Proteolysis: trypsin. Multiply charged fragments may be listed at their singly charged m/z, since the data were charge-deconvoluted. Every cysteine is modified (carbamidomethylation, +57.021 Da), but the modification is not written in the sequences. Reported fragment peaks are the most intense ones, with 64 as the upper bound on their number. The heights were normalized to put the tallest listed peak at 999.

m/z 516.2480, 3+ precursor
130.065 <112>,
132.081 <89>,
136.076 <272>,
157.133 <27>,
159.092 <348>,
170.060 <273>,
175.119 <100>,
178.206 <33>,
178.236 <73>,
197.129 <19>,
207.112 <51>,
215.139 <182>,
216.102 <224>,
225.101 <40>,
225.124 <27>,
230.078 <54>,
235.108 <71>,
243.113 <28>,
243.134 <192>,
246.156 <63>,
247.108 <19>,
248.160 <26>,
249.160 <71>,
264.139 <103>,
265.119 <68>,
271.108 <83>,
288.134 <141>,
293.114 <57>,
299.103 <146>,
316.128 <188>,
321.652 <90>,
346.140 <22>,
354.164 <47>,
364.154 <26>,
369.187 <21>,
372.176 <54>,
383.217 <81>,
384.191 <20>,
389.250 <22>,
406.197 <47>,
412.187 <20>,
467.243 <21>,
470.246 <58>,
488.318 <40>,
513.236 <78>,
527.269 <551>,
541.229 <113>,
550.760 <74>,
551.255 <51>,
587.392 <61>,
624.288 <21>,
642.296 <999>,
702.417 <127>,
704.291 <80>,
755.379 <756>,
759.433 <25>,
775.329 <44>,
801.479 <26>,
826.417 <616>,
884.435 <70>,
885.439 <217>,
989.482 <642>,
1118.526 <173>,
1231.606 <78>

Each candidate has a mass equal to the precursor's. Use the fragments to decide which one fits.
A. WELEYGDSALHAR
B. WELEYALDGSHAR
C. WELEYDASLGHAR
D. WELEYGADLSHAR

The answer is B. Matches (b and y ions) = 8 for A, 14 for B, 8 for C and 9 for D.

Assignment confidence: 99%
Annotation: immonium Y (136.076); immonium W (159.092); y1 (175.119); internal YA-CO (207.112); internal EL-CO (215.139); internal EL-H2O (225.124); internal YA (235.108); internal EL (243.134); y2 (246.156); y5++ (264.139); internal EY-CO (265.119); a2 (288.134); internal EY (293.114); b2 (316.128); y6++ (321.652); internal EYA-H2O (346.140); internal ELE-H2O (354.164); internal EYA (364.154); y7-H2O++ (369.187); internal ELE (372.176); y3 (383.217); internal LEY (406.197); y4 (470.246); y5 (527.269); y10-H2O++ (550.760); y10-NH3++ (551.255); y6-H2O (624.288); y6 (642.296); y7 (755.379); y8 (826.417); y9 (989.482); y10 (1118.526); y11 (1231.606)